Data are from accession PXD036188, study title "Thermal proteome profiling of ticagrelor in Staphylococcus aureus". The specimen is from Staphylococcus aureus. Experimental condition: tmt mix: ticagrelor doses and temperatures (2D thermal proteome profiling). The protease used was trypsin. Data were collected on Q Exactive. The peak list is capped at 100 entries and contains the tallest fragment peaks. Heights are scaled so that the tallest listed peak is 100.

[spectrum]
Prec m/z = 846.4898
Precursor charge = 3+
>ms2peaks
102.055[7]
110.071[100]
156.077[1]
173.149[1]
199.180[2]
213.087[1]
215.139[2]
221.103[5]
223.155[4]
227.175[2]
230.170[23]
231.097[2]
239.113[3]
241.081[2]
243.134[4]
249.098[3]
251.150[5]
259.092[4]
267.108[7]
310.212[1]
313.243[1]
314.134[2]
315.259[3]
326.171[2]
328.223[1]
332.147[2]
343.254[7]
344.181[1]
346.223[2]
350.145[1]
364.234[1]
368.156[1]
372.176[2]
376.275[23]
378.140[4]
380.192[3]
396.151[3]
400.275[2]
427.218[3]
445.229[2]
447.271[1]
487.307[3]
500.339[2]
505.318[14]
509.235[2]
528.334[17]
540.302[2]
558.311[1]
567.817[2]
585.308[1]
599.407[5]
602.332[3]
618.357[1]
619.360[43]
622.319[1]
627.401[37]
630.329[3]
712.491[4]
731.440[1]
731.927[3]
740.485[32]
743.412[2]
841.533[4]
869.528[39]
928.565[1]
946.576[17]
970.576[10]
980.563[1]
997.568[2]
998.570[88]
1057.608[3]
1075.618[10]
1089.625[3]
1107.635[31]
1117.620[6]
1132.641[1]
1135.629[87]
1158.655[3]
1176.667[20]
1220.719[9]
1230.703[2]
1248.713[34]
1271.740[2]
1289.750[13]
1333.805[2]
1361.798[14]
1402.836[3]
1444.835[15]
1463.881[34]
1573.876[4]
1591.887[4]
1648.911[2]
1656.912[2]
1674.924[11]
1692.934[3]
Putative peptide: [+229.1629]-IGQVIEEHLLTETLINEK[+229.1629] [99%]
Mods: a TMT 6/10/11-plex tag on the N-terminus and a TMT 6/10/11-plex tag on K18; Calculated mass: 2536.4518 Da; Mass error: -1.7 ppm; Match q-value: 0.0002; Protein match: UPF0754 membrane protein SAV1846 (SAV1846, Q99T32); Location: 61-78; Precursor neutral mass: 2536.448 Da
Assigned peaks:
102.055,immonium E
110.071,immonium H
199.180,int. LL-CO
213.087,int. TE-H2O
215.139,int. LT
223.155,int. HL-CO
227.175,int. LL
230.170,tag ion
231.097,int. TE
239.113,int. EH-CO
241.081,int. EE-H2O
243.134,int. IE
249.098,int. EH-H2O
251.150,int. HL
259.092,int. EE
267.108,int. EH
310.212,int. LLT-H2O
314.134,int. TET-H2O
315.259,a1
326.171,int. LTE-H2O
328.223,int. LLT
332.147,int. TET
343.254,b1
344.181,int. LTE
364.234,int. HLL
372.176,int. IEE
376.275,y1
378.140,int. EEH-H2O
380.192,int. EHL
396.151,int. EEH
400.275,b2
445.229,int. LTET
487.307,y2-H2O
500.339,a3
505.318,y2
509.235,int. IEEH
528.334,b3
599.407,a4
602.332,y3-NH3
619.360,y3
627.401,b4
712.491,a5
731.927,b11++
740.485,b5
841.533,a6
869.528,b6
928.565,y6-H2O
946.576,y6
970.576,a7
980.563,b7-H2O
998.570,b7
1057.608,y7-H2O
1075.618,y7
1107.635,a8
1117.620,b8-H2O
1135.629,b8
1158.655,y8-H2O
1176.667,y8
1220.719,a9
1230.703,b9-H2O
1248.713,b9
1271.740,y9-H2O
1289.750,y9
1333.805,a10
1361.798,b10
1402.836,y10
1444.835,b11-H2O
1573.876,b12-H2O
1591.887,b12
1674.924,b13-H2O
1692.934,b13